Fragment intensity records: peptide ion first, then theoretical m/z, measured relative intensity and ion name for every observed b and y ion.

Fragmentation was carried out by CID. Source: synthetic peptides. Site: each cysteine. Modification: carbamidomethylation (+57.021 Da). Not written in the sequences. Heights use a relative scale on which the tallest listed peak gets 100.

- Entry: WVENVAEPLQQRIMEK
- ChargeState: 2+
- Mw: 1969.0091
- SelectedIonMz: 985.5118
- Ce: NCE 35
                 n            Ion m/z  RelativeIntensity              label
---------------------------------------------------------------------------
                 1            286.155                2.4                 b2
                 2            407.196                4.2                 y3
                 3            415.198                5.1                 b3
                 4            520.280                3.5                 y4
                 5            523.295                5.1               y8++
                 6            529.241               14.4                 b4
                 7            628.309               10.3                 b5
                 8            636.342                6.2              y10++
                 9            676.381               11.4                 y5
                10            699.346               14.0                 b6
                11            721.395                8.4              y12++
                12            725.875                8.9              b12++
                13            778.417               23.2              y13++
                14            782.418                3.7              b13++
                15            804.440               17.9                 y6
                16            828.389               18.9                 b7
                17            842.938               17.0              y14++
                18            892.472               49.0              y15++
                19            912.459               18.6              b15++
                20            925.441                6.7                 b8
                21            932.498               89.2                 y7
                22           1038.526                1.4                 b9
                23           1045.582                4.3                 y8
                24           1142.635              100.0                 y9
                25           1166.584                3.9                b10
                26           1271.678               32.6                y10
                27           1294.643                1.9                b11
                28           1342.715               49.5                y11
                29           1441.783                6.0                y12
                30           1450.744                5.3                b12
                31           1555.826                6.2                y13
                32           1563.828                5.2                b13
                33           1684.869                5.5                y14
                34           1694.868                4.8                b14
                35           1783.937                0.3                y15
                36           1823.911                2.1                b15

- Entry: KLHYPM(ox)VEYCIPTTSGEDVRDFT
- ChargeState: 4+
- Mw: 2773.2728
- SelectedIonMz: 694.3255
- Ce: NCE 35
                 n            Ion m/z  RelativeIntensity              label
---------------------------------------------------------------------------
                 1            242.186                0.8                 b2
                 2            262.804                1.4              b6+++
                 3            267.134                0.7                 y2
                 4            269.635                0.3               y4++
                 5            295.827                0.8              b7+++
                 6            319.169                0.3               y5++
                 7            320.184                0.5               b5++
                 8            376.682                1.3               y6++
                 9            379.245                2.7                 b3
                10            382.161                2.2                 y3
                11            393.702                2.8               b6++
                12            441.204                2.0               y7++
                13            443.236                6.5               b7++
                14            446.539                1.4             b10+++
                15            469.714                4.8               y8++
                16            484.233                3.7             b11+++
                17            507.758               12.7               b8++
                18            513.230                6.0               y9++
                19            516.584                2.0             b12+++
                20            538.262               18.8                 y4
                21            542.309                5.3                 b4
                22            550.267               10.1             b13+++
                23            563.754                8.3              y10++
                24            589.289               20.9               b9++
                25            614.278                5.0              y11++
                26            631.967               23.4             b16+++
                27            637.330               17.7                 y5
                28            639.361                5.8                 b5
                29            662.804               30.7              y12++
                30            669.305               46.1              b10++
                31            713.324               11.3             b18+++
                32            719.346                3.3              y13++
                33            725.846              100.0              b11++
                34            746.347               19.3             b19+++
                35            752.357               19.0                 y6
                36            774.373                3.8              b12++
                37            786.397                3.3                 b6
                38            798.380               41.0             b20+++
                39            799.362                7.5              y14++
                40            824.897               19.3              b13++
                41            836.723               86.9             b21+++
                42            875.421               23.3              b14++
                43            880.893                6.6              y15++
                44            881.400               13.1                 y7
                45            882.733               13.0             y22+++
                46            885.465                4.5                 b7
                47            918.937               11.6              b15++
                48            938.421               15.5                 y8
                49            945.415                3.5              y16++
                50            947.447               11.2              b16++
                51            994.949                1.1              y17++
                52           1011.969                2.0              b17++
                53           1014.508                3.4                 b8
                54           1025.453                5.2                 y9
                55           1068.467                0.6              y18++
                56           1069.482               12.5              b18++
                57           1126.501                2.0                y10
                58           1177.571                1.0                 b9
                59           1198.525                0.5              y20++
                60           1227.549                0.3                y11
                61           1254.580                2.6              b21++
                62           1324.602                0.8                y12
                63           1337.602                0.4                b10
                64           1450.686                1.4                b11
                65           1597.716                0.1                y14

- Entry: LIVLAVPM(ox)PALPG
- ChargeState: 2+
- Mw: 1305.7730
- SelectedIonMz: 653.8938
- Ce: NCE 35
                 n            Ion m/z  RelativeIntensity              label
---------------------------------------------------------------------------
                 1            227.175                0.9                 b2
                 2            286.176                3.0                 y3
                 3            326.244                1.8                 b3
                 4            357.213                0.1                 y4
                 5            439.328                3.0                 b4
                 6            454.266                6.1                 y5
                 7            510.365               21.3                 b5
                 8            601.301                1.0                 y6
                 9            609.433               67.1                 b6
                10            698.354               85.6                 y7
                11            706.486                0.9                 b7
                12            797.423               30.2                 y8
                13            853.522                7.4                 b8
                14            868.460                4.2                 y9
                15            950.574                0.2                 b9
                16            981.544                2.5                y10
                17           1021.611                6.7                b10
                18           1080.612                0.7                y11
                19           1134.696              100.0                b11

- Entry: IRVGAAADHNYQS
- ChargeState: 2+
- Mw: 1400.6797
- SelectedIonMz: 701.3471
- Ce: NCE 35
                 n            Ion m/z  RelativeIntensity              label
---------------------------------------------------------------------------
                 1            234.108                1.3                 y2
                 2            270.192                1.4                 b2
                 3            320.200                0.1               b7++
                 4            369.261                0.7                 b3
                 5            377.714                0.1               b8++
                 6            382.154                0.1               y6++
                 7            397.172                1.7                 y3
                 8            417.672                0.1               y7++
                 9            426.282                0.5                 b4
                10            446.243                4.0               b9++
                11            453.191                0.2               y8++
                12            497.319                2.3                 b5
                13            503.265               24.0              b10++
                14            511.215                1.0                 y4
                15            517.220                0.1              y10++
                16            568.357                3.6                 b6
                17            584.797               35.3              b11++
                18            639.394               11.5                 b7
                19            644.805                1.3              y12++
                20            648.274                7.9                 y5
                21            648.826              100.0              b12++
                22            754.421               22.0                 b8
                23            763.301                3.2                 y6
                24            834.338                2.1                 y7
                25            891.480               14.5                 b9
                26            905.375                1.6                 y8
                27            976.412                0.5                 y9
                28           1005.522                9.7                b10
                29           1033.433                1.0                y10
                30           1132.502                3.0                y11
                31           1168.586                8.5                b11
                32           1296.644                0.1                b12

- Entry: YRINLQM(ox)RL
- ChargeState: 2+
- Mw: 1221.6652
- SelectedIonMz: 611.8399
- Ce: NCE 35
                 n            Ion m/z  RelativeIntensity              label
---------------------------------------------------------------------------
                 1            274.153                1.2               b4++
                 2            282.152                0.8               y4++
                 3            288.203               15.1                 y2
                 4            320.172               61.9                 b2
                 5            330.695                0.8               b5++
                 6            394.724                3.3               b6++
                 7            395.716                2.6               y6++
                 8            433.256               14.3                 b3
                 9            435.238               11.9                 y3
                10            452.258                5.3               y7++
                11            468.242                3.0               b7++
                12            530.308               19.2               y8++
                13            546.293              100.0               b8++
                14            547.299               76.9                 b4
                15            563.297               39.1                 y4
                16            660.383               50.9                 b5
                17            676.381               19.5                 y5
                18            788.441               77.6                 b6
                19            790.424               38.3                 y6
                20            903.508               68.9                 y7
                21            935.477               17.5                 b7
                22           1059.609                1.0                 y8

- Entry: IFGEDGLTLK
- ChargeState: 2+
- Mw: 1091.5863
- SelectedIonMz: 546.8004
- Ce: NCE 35
                 n            Ion m/z  RelativeIntensity              label
---------------------------------------------------------------------------
                 1            260.197                0.8                 y2
                 2            261.160               17.9                 b2
                 3            318.181                1.7                 b3
                 4            361.245                2.4                 y3
                 5            416.724                0.4               y8++
                 6            447.224                3.0                 b4
                 7            474.329                0.6                 y4
                 8            490.258                8.4               y9++
                 9            531.350                3.8                 y5
                10            562.251                1.8                 b5
                11            619.272                0.1                 b6
                12            646.377                7.5                 y6
                13            732.356                1.4                 b7
                14            775.420                3.3                 y7
                15            832.441              100.0                 y8
                16            833.404               29.8                 b8
                17            946.488                1.0                 b9
                18            979.509               12.1                 y9

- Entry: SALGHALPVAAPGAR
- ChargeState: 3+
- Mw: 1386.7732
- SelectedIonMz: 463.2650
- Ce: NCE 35
                 n            Ion m/z  RelativeIntensity              label
---------------------------------------------------------------------------
                 1            152.092                0.1               y3++
                 2            159.076                0.8                 b2
                 3            175.119                1.1                 y1
                 4            200.619               29.4               y4++
                 5            236.137                8.0               y5++
                 6            246.156                1.0                 y2
                 7            269.143                0.4               b6++
                 8            271.656                5.5               y6++
                 9            272.160                5.5                 b3
                10            303.178                7.1                 y3
                11            321.190                0.2               y7++
                12            325.685                5.8               b7++
                13            329.182                0.2                 b4
                14            369.716               33.2               y8++
                15            374.211               15.4               b8++
                16            400.230              100.0                 y4
                17            423.745               31.3               b9++
                18            426.259                0.9               y9++
                19            466.241                0.1                 b5
                20            471.267               21.6                 y5
                21            494.782               72.9              b11++
                22            530.307                0.7              y11++
                23            537.278                0.6                 b6
                24            542.305               40.8                 y6
                25            543.309               12.2              b12++
                26            558.817                2.7              y12++
                27            571.819                0.6              b13++
                28            607.338                0.3              b14++
                29            615.359                7.9              y13++
                30            641.373                3.4                 y7
                31            650.362               20.3                 b7
                32            738.426                2.9                 y8
                33            747.415                0.6                 b8
                34            846.483               10.2                 b9
                35            851.510                0.1                 y9
                36            917.520                6.8                b10
                37            988.557                6.5                b11

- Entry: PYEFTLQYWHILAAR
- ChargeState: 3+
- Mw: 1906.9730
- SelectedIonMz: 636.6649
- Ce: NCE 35
                 n            Ion m/z  RelativeIntensity              label
---------------------------------------------------------------------------
                 1            246.156                0.8                 y2
                 2            261.123               10.9                 b2
                 3            272.184                0.2               y5++
                 4            317.193                2.7                 y3
                 5            340.714                4.7               y6++
                 6            390.166                9.3                 b3
                 7            430.277                9.5                 y4
                 8            433.753                3.6               y7++
                 9            515.285                7.7               y8++
                10            537.234                4.6                 b4
                11            543.361                9.6                 y5
                12            579.314                7.0               y9++
                13            680.420               11.9                 y6
                14            683.317                7.6              b10++
                15            686.380               20.5              y11++
                16            739.859                2.1              b11++
                17            751.366                5.0                 b6
                18            759.914               49.0              y12++
                19            796.401                1.2              b12++
                20            824.436              100.0              y13++
                21            866.500                6.2                 y7
                22            867.438                3.2              b14++
                23            879.425                3.2                 b7
                24            905.967               37.2              y14++
                25           1029.563                6.4                 y8
                26           1042.488                2.4                 b8
                27           1157.621                2.1                 y9
                28           1228.567                0.9                 b9
                29           1270.705                0.4                y10
                30           1365.626                0.1                b10
                31           1371.753                0.1                y11
                32           1518.822                0.1                y12

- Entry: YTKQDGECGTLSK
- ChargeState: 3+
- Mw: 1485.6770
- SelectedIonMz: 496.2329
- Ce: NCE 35
                 n            Ion m/z  RelativeIntensity              label
---------------------------------------------------------------------------
                 1            147.113                1.6                 y1
                 2            174.118                2.1               y3++
                 3            197.110                0.6               b3++
                 4            224.642                0.8               y4++
                 5            234.145               11.0                 y2
                 6            253.153                0.3               y5++
                 7            261.140                1.7               b4++
                 8            265.118               20.5                 b2
                 9            318.653               13.2               b5++
                10            333.168               19.7               y6++
                11            347.164                9.9               b6++
                12            347.229                9.9                 y3
                13            393.213                5.4                 b3
                14            397.689               12.0               y7++
                15            411.685               23.4               b7++
                16            426.200               11.7               y8++
                17            448.277                9.2                 y4
                18            483.713              100.0               y9++
                19            491.700                0.3               b8++
                20            505.298               34.6                 y5
                21            520.211                1.5               b9++
                22            521.272               13.0                 b4
                23            547.743               11.5              y10++
                24            570.735                2.5              b10++
                25            611.790               89.7              y11++
                26            627.277                3.0              b11++
                27            636.299               12.2                 b5
                28            662.314               91.7              y12++
                29            665.329               46.3                 y6
                30            670.793                6.4              b12++
                31            693.320                5.0                 b6
                32            794.371                3.7                 y7
                33            822.363                4.5                 b7
                34            851.393               15.6                 y8
                35            966.420                2.6                 y9
                36           1039.415                0.1                 b9
                37           1094.478                1.7                y10
                38           1140.463                0.1                b10

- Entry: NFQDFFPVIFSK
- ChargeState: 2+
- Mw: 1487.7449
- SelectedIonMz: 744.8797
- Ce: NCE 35
                 n            Ion m/z  RelativeIntensity              label
---------------------------------------------------------------------------
                 1            234.145               16.0                 y2
                 2            262.119                6.2                 b2
                 3            381.213               51.0                 y3
                 4            390.177               19.8                 b3
                 5            419.247                1.6               y7++
                 6            494.297               21.1                 y4
                 7            505.204               21.4                 b4
                 8            550.295                3.0               y9++
                 9            593.366                5.6                 y5
                10            614.324               24.7              y10++
                11            652.273               26.7                 b5
                12            687.858               25.8              y11++
                13            690.419              100.0                 y6
                14            799.341               29.4                 b6
                15            837.487               84.2                 y7
                16            896.394                1.9                 b7
                17            984.555               51.1                 y8
                18            995.462               17.3                 b8
                19           1099.582               80.8                 y9
                20           1108.546               49.3                 b9
                21           1227.641               31.8                y10
                22           1255.615               23.7                b10
                23           1342.647                4.5                b11
                24           1374.709                0.2                y11

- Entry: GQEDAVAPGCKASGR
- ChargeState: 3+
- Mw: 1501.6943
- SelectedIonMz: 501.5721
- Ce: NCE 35
                 n            Ion m/z  RelativeIntensity              label
---------------------------------------------------------------------------
                 1            175.119                0.3                 y1
                 2            186.087                8.7                 b2
                 3            232.140                0.2                 y2
                 4            259.656                0.2               y5++
                 5            315.130                4.4                 b3
                 6            319.172                0.4                 y3
                 7            339.671                0.3               y6++
                 8            368.182                0.6               y7++
                 9            390.210                0.7                 y4
                10            416.708               36.5               y8++
                11            430.157                2.8                 b4
                12            452.227               34.2               y9++
                13            501.761                1.9              y10++
                14            518.305                0.2                 y5
                15            537.280                8.1              y11++
                16            557.253                0.1              b11++
                17            594.793               32.6              y12++
                18            600.262                5.5                 b6
                19            636.288                0.3              b13++
                20            659.314              100.0              y13++
                21            664.799                0.2              b14++
                22            671.299                3.3                 b7
                23            678.335                0.3                 y6
                24            723.344                0.2              y14++
                25            735.357                0.1                 y7
                26            768.352                0.1                 b8
                27            825.374                0.1                 b9
                28            832.409                1.1                 y8
                29            903.447                0.1                 y9
                30            985.404                0.1                b10

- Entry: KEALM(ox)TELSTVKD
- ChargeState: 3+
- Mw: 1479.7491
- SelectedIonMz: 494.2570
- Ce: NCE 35
                 n            Ion m/z  RelativeIntensity              label
---------------------------------------------------------------------------
                 1            165.095                0.1               b3++
                 2            181.108                0.8               y3++
                 3            231.632                1.1               y4++
                 4            258.145                2.1                 b2
                 5            262.140                7.7                 y2
                 6            275.148                4.9               y5++
                 7            295.154                6.3               b5++
                 8            329.182                3.6                 b3
                 9            331.690                5.2               y6++
                10            345.678                1.7               b6++
                11            361.208                9.5                 y3
                12            396.211                4.3               y7++
                13            410.199               24.9               b7++
                14            442.266               13.8                 b4
                15            446.735                4.1               y8++
                16            462.256               25.5                 y4
                17            466.742               31.7               b8++
                18            510.258                6.9               b9++
                19            520.252                2.8               y9++
                20            549.288               34.3                 y5
                21            560.781                7.4              b10++
                22            576.794                4.0              y10++
                23            589.301                5.8                 b5
                24            610.316               18.6              b11++
                25            612.313                4.2              y11++
                26            662.372               28.0                 y6
                27            674.363              100.0              b12++
                28            676.834                6.9              y12++
                29            690.349                4.2                 b6
                30            791.415                1.8                 y7
                31            819.392               11.0                 b7
                32            892.462                3.2                 y8
                33            932.476                1.8                 b8
                34           1019.508                0.3                 b9
                35           1120.555                0.1                b10
                36           1152.582                0.1                y10
                37           1219.624                3.9                b11
                38           1223.619                0.1                y11

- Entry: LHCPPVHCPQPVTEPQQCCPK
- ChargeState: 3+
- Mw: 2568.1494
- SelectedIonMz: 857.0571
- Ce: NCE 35
                 n            Ion m/z  RelativeIntensity              label
---------------------------------------------------------------------------
                 1            244.166                0.2                 y2
                 2            251.150                6.7                 b2
                 3            303.147                0.4               b5++
                 4            346.646                0.1               y5++
                 5            404.196                0.8                 y3
                 6            411.181               18.3                 b3
                 7            421.211                0.6               b7++
                 8            459.202                3.2               y7++
                 9            501.226                2.9               b8++
                10            508.234                0.4                 b4
                11            549.752                0.6               b9++
                12            564.227                1.8                 y4
                13            574.247                1.3               y9++
                14            605.286                0.2                 b5
                15            613.781               21.2              b10++
                16            662.308                3.0              b11++
                17            672.308                9.6              y11++
                18            692.285                2.7                 y5
                19            704.355                2.3                 b6
                20            711.842               21.7              b12++
                21            736.337                1.0              y12++
                22            762.366                5.7              b13++
                23            784.863               14.0              y13++
                24            826.887               29.6              b14++
                25            841.414                5.6                 b7
                26            864.879                2.1              y14++
                27            875.414                0.6              b15++
                28            917.397               26.5                 y7
                29            933.408                3.1              y15++
                30            939.443                1.1              b16++
                31            982.942                0.6              y16++
                32           1001.444                9.6                 b8
                33           1003.472                3.3              b17++
                34           1031.469                3.3              y17++
                35           1046.439                6.6                 y8
                36           1079.995              100.0              y18++
                37           1083.488                1.7              b18++
                38           1098.497                0.3                 b9
                39           1147.487               17.7                 y9
                40           1160.010               79.0              y19++
                41           1163.503                1.5              b19++
                42           1212.029                0.3              b20++
                43           1226.556                8.6                b10
                44           1228.540                2.0              y20++
                45           1246.555                1.4                y10
                46           1323.609                0.3                b11
                47           1343.608               17.0                y11
                48           1422.677                1.2                b12
                49           1471.667                0.2                y12
                50           1523.725                0.1                b13
                51           1568.720                3.0                y13
                52           1652.767                1.3                b14
                53           1728.750                0.3                y14
                54           1865.809                0.1                y15

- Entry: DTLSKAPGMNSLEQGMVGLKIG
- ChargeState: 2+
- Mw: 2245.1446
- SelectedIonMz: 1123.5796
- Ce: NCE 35
                 n            Ion m/z  RelativeIntensity              label
---------------------------------------------------------------------------
                 1            317.218                0.4                 y3
                 2            330.166                0.8                 b3
                 3            417.198                5.3                 b4
                 4            430.302                1.5                 y4
                 5            487.324                5.5                 y5
                 6            545.293                6.4                 b5
                 7            586.392                3.7                 y6
                 8            608.306                0.7              b12++
                 9            616.330               28.3                 b6
                10            616.339               28.3              y12++
                11            673.361                1.1              y13++
                12            713.383                1.2                 b7
                13            717.433                2.5                 y7
                14            765.367                2.9              b15++
                15            767.392                0.8              y15++
                16            770.404                1.2                 b8
                17            774.454                5.3                 y8
                18            815.918                3.3              y16++
                19            830.887                1.1              b16++
                20            851.437                6.8              y17++
                21            880.421                2.8              b17++
                22            901.445                7.9                 b9
                23            902.513               11.0                 y9
                24            908.932                3.3              b18++
                25            915.484                9.2              y18++
                26            959.000                8.5              y19++
                27            965.474                6.2              b19++
                28           1015.488                8.6                b10
                29           1015.542                8.6              y20++
                30           1029.522                4.3              b20++
                31           1031.555               10.0                y10
                32           1066.066               40.9              y21++
                33           1086.064               26.6              b21++
                34           1102.520                1.6                b11
                35           1144.639                6.3                y11
                36           1215.604                5.0                b12
                37           1231.672                5.6                y12
                38           1344.646                6.8                b13
                39           1345.714               10.3                y13
                40           1472.705                4.8                b14
                41           1476.755                2.7                y14
                42           1529.726                2.2                b15
                43           1533.776                5.3                y15
                44           1630.829              100.0                y16
                45           1660.767                3.8                b16
                46           1701.866               29.4                y17
                47           1759.835                9.9                b17
                48           1816.857                1.6                b18
                49           1829.961                1.5                y18
                50           1916.993                1.0                y19
                51           1929.941                5.5                b19